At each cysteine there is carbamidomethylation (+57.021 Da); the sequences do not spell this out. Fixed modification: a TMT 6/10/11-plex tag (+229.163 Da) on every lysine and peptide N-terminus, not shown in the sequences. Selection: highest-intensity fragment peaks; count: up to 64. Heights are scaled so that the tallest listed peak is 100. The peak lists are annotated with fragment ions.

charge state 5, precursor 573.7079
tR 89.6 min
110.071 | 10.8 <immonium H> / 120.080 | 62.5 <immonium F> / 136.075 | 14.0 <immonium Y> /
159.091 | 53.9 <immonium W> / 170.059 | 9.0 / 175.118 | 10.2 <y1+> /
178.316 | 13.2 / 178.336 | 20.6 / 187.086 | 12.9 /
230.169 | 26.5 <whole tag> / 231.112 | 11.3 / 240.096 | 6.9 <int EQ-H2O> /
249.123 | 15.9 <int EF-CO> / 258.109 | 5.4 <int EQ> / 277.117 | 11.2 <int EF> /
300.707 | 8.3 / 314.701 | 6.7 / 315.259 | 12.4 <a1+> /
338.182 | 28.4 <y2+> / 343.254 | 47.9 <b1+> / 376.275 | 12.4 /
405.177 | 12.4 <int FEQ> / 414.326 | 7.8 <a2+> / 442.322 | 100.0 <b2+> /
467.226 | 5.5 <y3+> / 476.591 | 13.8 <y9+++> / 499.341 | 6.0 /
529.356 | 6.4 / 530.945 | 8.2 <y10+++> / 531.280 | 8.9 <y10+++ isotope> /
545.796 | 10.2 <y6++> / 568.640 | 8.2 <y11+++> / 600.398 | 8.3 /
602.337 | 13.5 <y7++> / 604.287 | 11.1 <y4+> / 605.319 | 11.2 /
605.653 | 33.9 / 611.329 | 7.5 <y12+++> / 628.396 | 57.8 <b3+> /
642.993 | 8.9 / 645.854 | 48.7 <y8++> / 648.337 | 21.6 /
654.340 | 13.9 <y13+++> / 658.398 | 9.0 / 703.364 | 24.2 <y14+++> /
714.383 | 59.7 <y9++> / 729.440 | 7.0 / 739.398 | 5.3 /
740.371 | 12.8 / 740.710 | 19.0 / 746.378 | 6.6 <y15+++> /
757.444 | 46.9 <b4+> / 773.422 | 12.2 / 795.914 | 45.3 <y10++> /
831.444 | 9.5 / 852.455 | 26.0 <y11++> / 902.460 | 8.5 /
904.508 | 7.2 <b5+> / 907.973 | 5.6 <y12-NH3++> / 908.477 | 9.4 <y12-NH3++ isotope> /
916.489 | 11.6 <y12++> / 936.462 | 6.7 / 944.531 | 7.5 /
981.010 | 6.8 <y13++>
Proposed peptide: IVWEFEQLYHSLKEHEYR, near certain
PTMs: only the fixed ones
Calculated monoisotopic mass: 2863.5063 Da
Precursor error: -1.1 ppm
Matched intensity: 75%
Backbone bonds with an ion: 16 of 17
Protein: Zinc finger protein RFP (TRIM27, P14373)
Location: 182-199
Protein's organism: Homo sapiens

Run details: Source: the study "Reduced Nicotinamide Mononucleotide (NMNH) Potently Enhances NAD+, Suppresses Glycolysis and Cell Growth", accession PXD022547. Species: Homo sapiens. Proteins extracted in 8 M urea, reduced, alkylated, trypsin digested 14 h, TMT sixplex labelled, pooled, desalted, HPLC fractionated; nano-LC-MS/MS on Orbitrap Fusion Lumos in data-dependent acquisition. Recorded for this sample: material: cultured cells. The protein sample was treated with trypsin for digestion. Peptides were fragmented with HCD and the spectra were recorded on Orbitrap Fusion Lumos.